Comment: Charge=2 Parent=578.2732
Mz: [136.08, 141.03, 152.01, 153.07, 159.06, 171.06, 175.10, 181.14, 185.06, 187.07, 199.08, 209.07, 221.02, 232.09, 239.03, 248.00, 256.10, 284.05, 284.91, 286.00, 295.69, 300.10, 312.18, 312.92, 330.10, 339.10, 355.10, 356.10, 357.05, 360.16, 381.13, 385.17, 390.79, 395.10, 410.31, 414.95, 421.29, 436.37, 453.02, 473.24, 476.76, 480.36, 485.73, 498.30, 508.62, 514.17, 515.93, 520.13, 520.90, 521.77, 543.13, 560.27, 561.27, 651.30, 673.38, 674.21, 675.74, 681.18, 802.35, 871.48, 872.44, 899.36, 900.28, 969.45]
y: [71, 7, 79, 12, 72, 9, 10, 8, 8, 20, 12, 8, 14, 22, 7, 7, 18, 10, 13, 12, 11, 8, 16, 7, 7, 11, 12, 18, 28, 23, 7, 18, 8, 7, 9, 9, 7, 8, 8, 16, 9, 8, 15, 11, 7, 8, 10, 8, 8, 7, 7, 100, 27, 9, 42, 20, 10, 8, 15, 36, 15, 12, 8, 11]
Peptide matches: {"SVS[Phospho]ELSLQGR": 0.99}
Elemental formula: C44H79N14O20P | Calculated mass: 1154.5333 Da | Share of listed intensity explained: 45% | Bond coverage: 8 of 9 | Protein match: Ras-interacting protein 1 (Rasip1, Q3U0S6) | Position in protein: 320-329 | Precursor neutral mass: 1154.532 Da
Explained peaks: 159.06: a2+ | 175.10: y1+ | 187.07: b2+ | 232.09: y2+ | 256.10: b3-H3PO4+ | 360.16: y3+ | 385.17: b4-H3PO4+ | 436.37: y8-H3PO4++ | 473.24: y4+ | 498.30: b5-H3PO4+ | 560.27: y5+ | 561.27: y5+ iso1 | 673.38: y6+ | 674.21: y6+ iso1 | 802.35: y7+ | 871.48: y8-H3PO4+ | 872.44: y8-H3PO4+ iso1 | 969.45: y8+

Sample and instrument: The origin of the sample is Mus musculus. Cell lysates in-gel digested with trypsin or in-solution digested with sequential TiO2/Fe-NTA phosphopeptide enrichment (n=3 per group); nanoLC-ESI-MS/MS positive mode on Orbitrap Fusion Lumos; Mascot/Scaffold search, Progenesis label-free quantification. Instrument used: Orbitrap Fusion Lumos. MS2 resolution: low (0.5 m/z tolerance).